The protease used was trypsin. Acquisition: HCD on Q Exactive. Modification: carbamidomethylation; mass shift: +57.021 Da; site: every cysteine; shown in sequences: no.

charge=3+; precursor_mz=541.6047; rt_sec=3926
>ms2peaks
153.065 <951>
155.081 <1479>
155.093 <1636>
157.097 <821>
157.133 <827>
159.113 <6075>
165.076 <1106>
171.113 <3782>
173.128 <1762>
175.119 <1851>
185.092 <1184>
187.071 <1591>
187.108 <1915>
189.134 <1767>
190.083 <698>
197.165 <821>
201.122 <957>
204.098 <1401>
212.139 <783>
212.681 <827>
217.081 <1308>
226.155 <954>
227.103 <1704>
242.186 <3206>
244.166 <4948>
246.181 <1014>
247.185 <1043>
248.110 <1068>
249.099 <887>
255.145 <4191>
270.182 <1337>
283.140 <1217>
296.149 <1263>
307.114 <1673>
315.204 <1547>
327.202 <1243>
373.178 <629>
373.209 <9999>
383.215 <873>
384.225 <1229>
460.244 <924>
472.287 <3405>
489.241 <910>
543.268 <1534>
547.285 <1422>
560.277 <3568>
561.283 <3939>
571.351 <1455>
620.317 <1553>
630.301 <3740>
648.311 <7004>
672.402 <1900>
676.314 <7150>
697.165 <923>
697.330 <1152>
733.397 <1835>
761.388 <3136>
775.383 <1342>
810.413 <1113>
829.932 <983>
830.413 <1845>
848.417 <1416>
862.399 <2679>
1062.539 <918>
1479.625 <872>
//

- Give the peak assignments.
  187.108	y(3)++
373.209	y(3)+
460.244	y(4)+
543.268	b(5)-H2O+
561.283	b(5)+
620.317	a(6)+
630.301	b(6)-H2O+
648.311	b(6)+
676.314	y(6)+
733.397	a(7)+
761.388	b(7)+
775.383	y(7)+
830.413	b(8)-H2O+
848.417	b(8)+
862.399	y(8)+
1062.539	b(10)+

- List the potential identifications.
  RPYGSSLSVDTSPEK
Est. probability: 98%
Lower-ranked matches: none found

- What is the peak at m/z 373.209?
  The m/z 373.209 peak is y(3)+, meaning the last 3 residues (PEK), charge 1+.

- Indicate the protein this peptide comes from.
  USP6 N-terminal-like protein (Usp6nl, Q80XC3), residues 658 to 672.

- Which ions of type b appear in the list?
  b5, b6, b7, b8 and b10.